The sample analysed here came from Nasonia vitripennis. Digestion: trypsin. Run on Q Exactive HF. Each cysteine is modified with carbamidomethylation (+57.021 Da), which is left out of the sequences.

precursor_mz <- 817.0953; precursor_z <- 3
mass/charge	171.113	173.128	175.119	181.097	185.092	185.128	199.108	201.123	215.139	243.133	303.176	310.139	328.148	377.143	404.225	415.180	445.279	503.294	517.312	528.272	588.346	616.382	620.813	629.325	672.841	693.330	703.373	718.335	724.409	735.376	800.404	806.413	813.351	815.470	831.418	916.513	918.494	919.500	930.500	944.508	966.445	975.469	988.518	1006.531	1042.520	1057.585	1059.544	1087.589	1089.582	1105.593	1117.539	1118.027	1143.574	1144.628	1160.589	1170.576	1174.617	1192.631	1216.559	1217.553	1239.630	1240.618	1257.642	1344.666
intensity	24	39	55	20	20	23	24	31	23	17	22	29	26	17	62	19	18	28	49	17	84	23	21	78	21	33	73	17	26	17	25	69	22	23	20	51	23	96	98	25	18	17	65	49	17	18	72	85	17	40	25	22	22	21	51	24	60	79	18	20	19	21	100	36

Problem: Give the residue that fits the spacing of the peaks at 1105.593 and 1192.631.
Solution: The distance between the peaks is 87.038, which fits the residue mass of serine (S), 87.032.

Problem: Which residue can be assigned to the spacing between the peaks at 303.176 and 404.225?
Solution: Spacing 101.049 -> threonine (T), residue mass 101.048.

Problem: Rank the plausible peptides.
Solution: ALNDAAHLLSVSPTELNDALTQR, 0.99

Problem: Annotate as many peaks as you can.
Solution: y1 (175.119); y2 (303.176); y3 (404.225); y4 (517.312); y5 (588.346); y6 (703.373); y8 (930.500); y9 (1059.544); y10 (1160.589); y11 (1257.642); y11^2 (629.325); y12 (1344.666); y12^2 (672.841); b2 (185.128); b7 (693.330); b8 (806.413); b9 (919.500); b10 (1006.531); b11 (1105.593); b12 (1192.631); y9-NH3 (1042.520); y11-H2O (1239.630); y11-NH3 (1240.618); y11-NH3^2 (620.813); b10-H2O (988.518); b11-H2O (1087.589); b12-H2O (1174.617); internal PT-CO (171.113); internal LS-CO (173.128); internal PT-H2O (181.097); internal SP (185.092); internal PT (199.108); internal LS (201.123); internal LT (215.139); internal EL (243.133); internal PTE-H2O (310.139); internal PTE (328.148); internal SPTE (415.180)

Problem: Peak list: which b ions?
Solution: b2, b7, b8, b9, b10, b11 and b12.

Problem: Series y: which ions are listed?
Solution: y1, y2, y3, y4, y5, y6, y8, y9, y10, y11 and y12.